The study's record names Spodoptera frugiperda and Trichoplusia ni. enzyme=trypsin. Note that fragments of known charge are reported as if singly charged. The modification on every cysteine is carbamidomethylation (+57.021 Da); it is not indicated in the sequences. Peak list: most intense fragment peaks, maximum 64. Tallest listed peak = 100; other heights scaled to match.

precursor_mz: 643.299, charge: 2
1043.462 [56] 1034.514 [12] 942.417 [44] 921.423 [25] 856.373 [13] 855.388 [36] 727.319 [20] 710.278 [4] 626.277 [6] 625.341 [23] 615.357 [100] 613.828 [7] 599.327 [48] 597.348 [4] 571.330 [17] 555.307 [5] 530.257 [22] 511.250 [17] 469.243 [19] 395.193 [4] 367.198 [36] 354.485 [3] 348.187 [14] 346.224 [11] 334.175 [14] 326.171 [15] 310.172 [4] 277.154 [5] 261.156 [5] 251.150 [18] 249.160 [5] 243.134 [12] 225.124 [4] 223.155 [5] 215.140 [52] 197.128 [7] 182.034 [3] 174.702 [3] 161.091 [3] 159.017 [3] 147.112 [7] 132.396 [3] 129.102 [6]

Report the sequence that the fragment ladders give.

Precursor: m/z 643.299; charge: 2+; neutral mass: 1284.583 Da.

The y-ion series, read from the C-terminus, with a start of 19.018 (water plus a proton):
y1 147.112: +128.094 = K
y2 261.156: +114.044 = N
y3 348.187: +87.031 = S
y4 511.250: +163.063 = Y
y5 626.277: +115.027 = D
y6 727.319: +101.042 = T
y(n) 855.388: +128.069 = a gap consistent with Q, or A + G
y(n) 942.417: +87.029 = S
y(n) 1043.462: +101.045 = T
Beyond the last y ion, up to the whole peptide (MH+): 242.13 = a gap consistent with E + L/I, or K + N

From these steps alone: <gap 242.13>TS<gap 128.069>TDYSNK.

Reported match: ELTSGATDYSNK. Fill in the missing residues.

242.13: EL, 242.127 by calculation
128.069: GA, 128.059 by calculation
Whole peptide: calculated 1284.583 Da, measured 1284.583.

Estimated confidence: 99%
Fragment matches: y10 1043.462, a2 215.140, y9 942.417, y8 855.388, y6 727.319, y4 511.250, b3-H2O 326.171, y3 348.187, b2 243.134, y1 147.112, y1-H2O 129.102, y5 626.277, y2 261.156, b2-H2O 225.124